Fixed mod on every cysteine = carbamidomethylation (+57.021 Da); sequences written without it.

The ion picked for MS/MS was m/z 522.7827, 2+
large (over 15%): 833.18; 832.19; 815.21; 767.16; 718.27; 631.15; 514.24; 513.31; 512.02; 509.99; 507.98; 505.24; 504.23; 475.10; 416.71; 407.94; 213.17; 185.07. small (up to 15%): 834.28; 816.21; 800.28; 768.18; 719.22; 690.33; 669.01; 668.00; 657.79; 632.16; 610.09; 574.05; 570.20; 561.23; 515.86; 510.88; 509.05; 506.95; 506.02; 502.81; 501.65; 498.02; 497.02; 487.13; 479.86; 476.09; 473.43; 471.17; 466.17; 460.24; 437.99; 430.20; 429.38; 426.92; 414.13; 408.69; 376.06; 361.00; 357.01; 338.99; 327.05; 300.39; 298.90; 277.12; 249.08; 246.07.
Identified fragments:
y(2) 361.00
y(3) 475.10
y(4) 574.05
y(5) 631.15
y(6) 718.27
y(7) 832.19
y(7)++ 416.71
y(8)++ 466.17
b(2) 213.17
b(3) 327.05
b(4) 414.13
b(5) 471.17
b(6) 570.20
y(7)-NH3 815.21
a(2) 185.07
precursor-H2O++ 513.31
y(3) M+1 476.09
y(5) M+1 632.16
y(7)-NH3 M+1 816.21
y(7) M+1 833.18
Candidate sequences:
  LVNSGVNWR (0.99)
Mods: none | Molecular formula: C46H73N15O13 | Calculated monoisotopic mass: 1043.5512 Da | Share of listed intensity explained: 46% | Species: Ceratopteris richardii | Observed mass: 1043.551 Da

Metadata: This sample is of Ceratopteris richardii origin. Experimental condition: run type: fraction series; material: frond extract; extract: native extract, size exclusion chromatography. Proteins were subjected to digestion with trypsin. The data come from Orbitrap Fusion. Fragment masses are of low resolution, good to about 0.5 m/z.